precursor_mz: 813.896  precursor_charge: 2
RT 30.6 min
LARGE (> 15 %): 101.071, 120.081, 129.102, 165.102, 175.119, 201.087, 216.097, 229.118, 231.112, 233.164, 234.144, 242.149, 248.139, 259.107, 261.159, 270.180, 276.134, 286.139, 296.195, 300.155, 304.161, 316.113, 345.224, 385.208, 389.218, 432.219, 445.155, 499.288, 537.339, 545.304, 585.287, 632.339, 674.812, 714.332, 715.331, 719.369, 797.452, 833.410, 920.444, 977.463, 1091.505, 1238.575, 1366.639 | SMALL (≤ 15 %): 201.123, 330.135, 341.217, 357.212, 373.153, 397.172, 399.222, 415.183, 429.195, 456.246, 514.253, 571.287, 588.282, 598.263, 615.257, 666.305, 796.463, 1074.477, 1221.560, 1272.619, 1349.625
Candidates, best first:
* IFQFNGSNSSIQER (prob. 99%)
Chemical formula: C70H107N21O24
Intensity explained: 59%
Cleavages seen: 12 of 13
Observed mass: 1625.777 Da
Order taken from the database: I1-F2
What each peak is: [(101.07, "imm. Q"), (120.08, "imm. F"), (175.12, "y1"), (201.12, "internal SI"), (233.16, "a2"), (242.15, "internal IQ"), (248.14, "internal FQ-CO"), (261.16, "b2"), (276.13, "internal FQ"), (304.16, "y2"), (389.22, "b3"), (432.22, "y3"), (545.30, "y4"), (632.34, "y5"), (674.81, "y12-H2O++"), (719.37, "y6"), (833.41, "y7"), (920.44, "y8"), (977.46, "y9"), (1074.48, "y10-NH3"), (1091.51, "y10"), (1238.58, "y11"), (1366.64, "y12")]

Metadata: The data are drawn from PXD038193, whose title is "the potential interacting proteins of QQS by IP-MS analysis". Organism: Arabidopsis thaliana. Sample conditions: material: anthers; time: flower stage 12-15; genotype: QQS overexpression (35S:QQS-Flag); extract: anti-FLAG immunoprecipitation. For digestion, trypsin was used. Tandem mass spectra were obtained on LTQ by means of HCD fragmentation.